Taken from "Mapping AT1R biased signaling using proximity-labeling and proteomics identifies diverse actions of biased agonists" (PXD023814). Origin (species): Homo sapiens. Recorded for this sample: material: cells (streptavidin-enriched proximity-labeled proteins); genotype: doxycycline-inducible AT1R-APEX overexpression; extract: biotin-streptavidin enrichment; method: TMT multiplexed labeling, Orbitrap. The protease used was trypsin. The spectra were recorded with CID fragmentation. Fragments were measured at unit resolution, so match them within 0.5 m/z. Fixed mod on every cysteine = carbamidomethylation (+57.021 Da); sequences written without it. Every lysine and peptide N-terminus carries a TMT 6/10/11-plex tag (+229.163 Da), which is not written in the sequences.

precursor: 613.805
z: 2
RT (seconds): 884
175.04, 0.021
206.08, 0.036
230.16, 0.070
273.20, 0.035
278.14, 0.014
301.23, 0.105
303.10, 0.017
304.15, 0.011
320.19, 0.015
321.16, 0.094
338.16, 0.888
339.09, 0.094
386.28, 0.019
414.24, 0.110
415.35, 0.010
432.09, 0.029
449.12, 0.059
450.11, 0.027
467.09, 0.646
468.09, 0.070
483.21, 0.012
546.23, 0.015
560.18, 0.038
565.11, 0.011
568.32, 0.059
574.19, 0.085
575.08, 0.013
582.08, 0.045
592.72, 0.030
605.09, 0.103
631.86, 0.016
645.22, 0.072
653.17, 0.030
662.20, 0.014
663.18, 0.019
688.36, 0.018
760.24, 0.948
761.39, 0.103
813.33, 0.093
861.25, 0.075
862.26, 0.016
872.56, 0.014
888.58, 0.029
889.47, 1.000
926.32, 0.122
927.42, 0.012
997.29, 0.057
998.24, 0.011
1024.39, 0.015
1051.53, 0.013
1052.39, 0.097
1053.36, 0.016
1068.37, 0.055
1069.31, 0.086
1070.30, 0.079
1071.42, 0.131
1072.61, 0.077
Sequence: ALCADEYR [0.99]
Mods: only the fixed ones; Calculated mass: 1225.5964 Da; Backbone bonds with an ion: 7 of 7; Protein's organism: Homo sapiens; Observed mass: 1225.595 Da; Residues the ladder does not order: none
Peak annotations: 889.47 -> b6 | 760.24 -> b5 | 338.16 -> y2 | 467.09 -> y3 | 926.32 -> y7 | 414.24 -> b2 | 301.23 -> b1 | 761.39 -> b5 isotope | 1052.39 -> b7 | 321.16 -> y2-NH3 | 813.33 -> y6 | 574.19 -> b3 | 645.22 -> b4 | 468.09 -> y3 isotope | 449.12 -> y3-H2O | 582.08 -> y4 | 273.20 -> a1 | 653.17 -> y5 | 175.04 -> y1 | 1053.36 -> b7 isotope | 575.08 -> b3 isotope | 927.42 -> y7 isotope | 415.35 -> b2 isotope